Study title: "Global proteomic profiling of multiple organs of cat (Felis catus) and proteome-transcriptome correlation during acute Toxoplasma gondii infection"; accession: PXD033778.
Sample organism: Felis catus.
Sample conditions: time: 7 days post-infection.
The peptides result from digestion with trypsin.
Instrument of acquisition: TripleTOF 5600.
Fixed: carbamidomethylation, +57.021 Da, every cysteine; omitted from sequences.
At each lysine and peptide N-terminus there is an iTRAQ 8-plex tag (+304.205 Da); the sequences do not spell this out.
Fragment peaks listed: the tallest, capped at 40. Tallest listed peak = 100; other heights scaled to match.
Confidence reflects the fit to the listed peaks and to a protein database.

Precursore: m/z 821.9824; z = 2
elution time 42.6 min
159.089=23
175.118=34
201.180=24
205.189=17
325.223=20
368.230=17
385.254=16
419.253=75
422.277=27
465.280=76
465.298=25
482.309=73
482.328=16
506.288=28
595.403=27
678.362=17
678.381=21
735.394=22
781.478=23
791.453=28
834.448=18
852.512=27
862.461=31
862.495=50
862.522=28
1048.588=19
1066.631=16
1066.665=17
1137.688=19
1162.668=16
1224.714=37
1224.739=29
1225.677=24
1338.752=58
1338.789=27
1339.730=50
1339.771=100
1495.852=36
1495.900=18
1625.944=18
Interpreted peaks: [(175.118, "y1 +R"), (385.254, "y3 +PL"), (482.309, "y4 +P"), (595.403, "y5 +L"), (781.478, "y6 +W"), (852.512, "y7 +A"), (1066.631, "y9 +TL"), (1137.688, "y10 +A"), (1224.714, "y11 +S"), (419.253, "b1 +N"), (506.288, "b2 +S"), (678.381, "b4 +AT"), (791.453, "b5 +L"), (862.495, "b6 +A"), (1048.588, "b7 +W"), (368.230, "y3-NH3"), (465.280, "y4-NH3"), (1338.752, "b10-NH3"), (159.089, "immonium W")]
Possible identities:
1. NSATLAWLPPLR, confident, 99%
Chemical formula: C69[13C]7H123N20[15N]O19
Calculated mass: 1641.9509 Da
Bond coverage: 10 of 11
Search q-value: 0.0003
Organism: Felis catus
Measured neutral mass: 1641.950 Da
Stretches of unproven order: P10-L11